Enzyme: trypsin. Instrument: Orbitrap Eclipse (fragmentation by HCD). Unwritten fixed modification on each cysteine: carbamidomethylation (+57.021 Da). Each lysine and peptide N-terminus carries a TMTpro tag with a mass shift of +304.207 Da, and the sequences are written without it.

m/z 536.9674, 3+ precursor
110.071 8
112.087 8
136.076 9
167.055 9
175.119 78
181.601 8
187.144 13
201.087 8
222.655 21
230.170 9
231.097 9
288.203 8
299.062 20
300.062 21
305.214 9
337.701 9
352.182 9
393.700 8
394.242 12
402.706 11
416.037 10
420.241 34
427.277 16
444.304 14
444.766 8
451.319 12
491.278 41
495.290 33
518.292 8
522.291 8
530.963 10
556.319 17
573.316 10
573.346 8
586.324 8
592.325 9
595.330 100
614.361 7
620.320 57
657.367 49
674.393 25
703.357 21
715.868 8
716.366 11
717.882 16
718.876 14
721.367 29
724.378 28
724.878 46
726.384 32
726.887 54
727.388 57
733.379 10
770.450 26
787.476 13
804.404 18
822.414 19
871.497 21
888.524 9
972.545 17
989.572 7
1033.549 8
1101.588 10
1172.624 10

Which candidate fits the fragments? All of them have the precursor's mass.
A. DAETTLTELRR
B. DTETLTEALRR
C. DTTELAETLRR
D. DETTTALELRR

Candidate A: DAETTLTELRR. Number of matched b and y ions: 18 for A, 6 for B, 8 for C and 7 for D.

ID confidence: 99%
Fragment ions:
mz,ion
112.087,Imm-R-NH3
175.119,y1
201.087,int(AE)
222.655,y3 2+
231.097,int(ET)
305.214,tag ion
337.701,y5 2+
394.242,y6 2+
420.241,b1
427.277,y3-NH3
444.304,y3
444.766,y7 2+
491.278,b2
495.290,y8 2+
530.963,precursor-H2O 3+
556.319,y4-NH3
573.346,y4
586.324,y10-H2O 2+
592.325,a3
595.330,y10 2+
620.320,b3
657.367,y5-NH3
674.393,y5
703.357,b4-H2O
721.367,b4
770.450,y6-NH3
787.476,y6
804.404,b5-H2O
822.414,b5
871.497,y7-NH3
888.524,y7
972.545,y8-NH3
989.572,y8
1101.588,y9-NH3
1172.624,y10-NH3